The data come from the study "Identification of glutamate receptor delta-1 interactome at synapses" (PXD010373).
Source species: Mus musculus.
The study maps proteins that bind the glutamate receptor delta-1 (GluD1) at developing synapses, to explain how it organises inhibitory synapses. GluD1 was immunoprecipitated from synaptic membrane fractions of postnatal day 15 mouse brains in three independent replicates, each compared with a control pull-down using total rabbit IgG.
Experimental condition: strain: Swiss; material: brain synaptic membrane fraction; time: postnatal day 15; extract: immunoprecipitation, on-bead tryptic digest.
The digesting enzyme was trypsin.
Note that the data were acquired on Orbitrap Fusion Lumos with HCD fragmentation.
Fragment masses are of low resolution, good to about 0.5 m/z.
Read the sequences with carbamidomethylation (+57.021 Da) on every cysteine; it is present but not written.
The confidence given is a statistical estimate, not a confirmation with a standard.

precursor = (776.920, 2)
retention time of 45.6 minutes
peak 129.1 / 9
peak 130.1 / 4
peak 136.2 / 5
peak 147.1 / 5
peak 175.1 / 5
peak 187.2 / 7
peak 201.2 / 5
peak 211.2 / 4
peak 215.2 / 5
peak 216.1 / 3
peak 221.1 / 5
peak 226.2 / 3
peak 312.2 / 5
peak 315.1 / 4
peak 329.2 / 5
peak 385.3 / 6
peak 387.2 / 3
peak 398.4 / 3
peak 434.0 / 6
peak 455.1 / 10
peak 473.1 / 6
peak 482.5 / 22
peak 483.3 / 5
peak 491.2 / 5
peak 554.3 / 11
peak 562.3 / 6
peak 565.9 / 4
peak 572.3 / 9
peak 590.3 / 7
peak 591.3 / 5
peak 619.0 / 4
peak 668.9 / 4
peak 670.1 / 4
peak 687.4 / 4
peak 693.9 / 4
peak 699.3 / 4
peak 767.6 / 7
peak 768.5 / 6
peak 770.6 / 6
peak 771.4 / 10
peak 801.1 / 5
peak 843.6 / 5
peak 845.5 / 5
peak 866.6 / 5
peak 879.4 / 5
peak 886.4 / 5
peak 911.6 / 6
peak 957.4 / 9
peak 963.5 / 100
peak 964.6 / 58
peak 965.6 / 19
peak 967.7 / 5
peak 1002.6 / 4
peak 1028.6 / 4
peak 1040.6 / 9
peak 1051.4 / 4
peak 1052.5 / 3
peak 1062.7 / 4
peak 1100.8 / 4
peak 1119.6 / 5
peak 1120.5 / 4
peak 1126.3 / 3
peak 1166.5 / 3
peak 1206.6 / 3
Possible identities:
- SASTSGVPPPSVTPLR | 0.90
Formula: C67H113N19O23; Share of listed intensity explained: 50%; Backbone bonds with an ion: 7 of 15; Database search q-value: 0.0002
Fragment assignments:
peak 129.1 / 9 (unassigned)
peak 130.1 / 4 (unassigned)
peak 136.2 / 5 (unassigned)
peak 147.1 / 5 (unassigned)
peak 175.1 / 5 (y1)
peak 187.2 / 7 (unassigned)
peak 201.2 / 5 (unassigned)
peak 211.2 / 4 (unassigned)
peak 215.2 / 5 (unassigned)
peak 216.1 / 3 (unassigned)
peak 221.1 / 5 (unassigned)
peak 226.2 / 3 (unassigned)
peak 312.2 / 5 (unassigned)
peak 315.1 / 4 (unassigned)
peak 329.2 / 5 (b4-H2O)
peak 385.3 / 6 (y3)
peak 387.2 / 3 (unassigned)
peak 398.4 / 3 (unassigned)
peak 434.0 / 6 (unassigned)
peak 455.1 / 10 (unassigned)
peak 473.1 / 6 (b6-H2O)
peak 482.5 / 22 (y9++)
peak 483.3 / 5 (unassigned)
peak 491.2 / 5 (b6)
peak 554.3 / 11 (unassigned)
peak 562.3 / 6 (a7)
peak 565.9 / 4 (unassigned)
peak 572.3 / 9 (b7-H2O)
peak 590.3 / 7 (b7)
peak 591.3 / 5 (unassigned)
peak 619.0 / 4 (unassigned)
peak 668.9 / 4 (unassigned)
peak 670.1 / 4 (unassigned)
peak 687.4 / 4 (b8)
peak 693.9 / 4 (unassigned)
peak 699.3 / 4 (unassigned)
peak 767.6 / 7 (unassigned)
peak 768.5 / 6 (unassigned)
peak 770.6 / 6 (unassigned)
peak 771.4 / 10 (unassigned)
peak 801.1 / 5 (unassigned)
peak 843.6 / 5 (unassigned)
peak 845.5 / 5 (unassigned)
peak 866.6 / 5 (y8)
peak 879.4 / 5 (unassigned)
peak 886.4 / 5 (unassigned)
peak 911.6 / 6 (unassigned)
peak 957.4 / 9 (unassigned)
peak 963.5 / 100 (y9)
peak 964.6 / 58 (y9 13C)
peak 965.6 / 19 (unassigned)
peak 967.7 / 5 (unassigned)
peak 1002.6 / 4 (unassigned)
peak 1028.6 / 4 (unassigned)
peak 1040.6 / 9 (unassigned)
peak 1051.4 / 4 (unassigned)
peak 1052.5 / 3 (unassigned)
peak 1062.7 / 4 (y10)
peak 1100.8 / 4 (unassigned)
peak 1119.6 / 5 (y11)
peak 1120.5 / 4 (y11 13C)
peak 1126.3 / 3 (unassigned)
peak 1166.5 / 3 (unassigned)
peak 1206.6 / 3 (y12)